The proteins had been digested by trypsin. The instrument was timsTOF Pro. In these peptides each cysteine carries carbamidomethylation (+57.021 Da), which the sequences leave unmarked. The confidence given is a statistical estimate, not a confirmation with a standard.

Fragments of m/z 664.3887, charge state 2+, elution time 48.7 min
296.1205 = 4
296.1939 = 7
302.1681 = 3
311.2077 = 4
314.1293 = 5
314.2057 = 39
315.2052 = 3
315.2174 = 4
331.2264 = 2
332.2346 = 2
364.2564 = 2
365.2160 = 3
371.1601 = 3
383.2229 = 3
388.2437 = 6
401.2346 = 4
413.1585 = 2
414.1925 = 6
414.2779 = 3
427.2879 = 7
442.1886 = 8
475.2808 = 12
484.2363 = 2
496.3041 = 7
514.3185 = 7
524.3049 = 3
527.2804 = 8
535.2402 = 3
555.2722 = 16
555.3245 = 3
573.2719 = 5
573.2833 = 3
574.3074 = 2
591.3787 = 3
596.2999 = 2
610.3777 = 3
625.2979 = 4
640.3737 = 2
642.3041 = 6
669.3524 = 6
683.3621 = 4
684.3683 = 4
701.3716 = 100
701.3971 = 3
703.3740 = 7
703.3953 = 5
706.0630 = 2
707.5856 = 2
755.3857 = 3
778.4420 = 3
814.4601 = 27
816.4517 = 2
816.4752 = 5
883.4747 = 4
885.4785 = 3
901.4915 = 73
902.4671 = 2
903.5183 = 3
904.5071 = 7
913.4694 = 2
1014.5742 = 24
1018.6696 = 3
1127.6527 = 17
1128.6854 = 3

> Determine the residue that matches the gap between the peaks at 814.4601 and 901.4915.
The peaks are 87.0314 apart, matching serine (S) with residue mass 87.0320.

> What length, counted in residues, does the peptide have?
The peptide is 13 residues long.

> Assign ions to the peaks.
mz,ion
475.2808,y5
701.3716,y7
814.4601,y8
901.4915,y9
1014.5742,y10
1127.6527,y11
314.2057,b3
427.2879,b4
514.3185,b5
683.3621,y7-H2O
883.4747,y9-H2O
555.3245,y11-H2O++
296.1939,b3-H2O
496.3041,b5-H2O
296.1205,int PES-H2O
314.1293,int PES
442.1886,int PESGA
555.2722,int PESGAI

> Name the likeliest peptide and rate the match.
* TVLISLPESGAIK	99%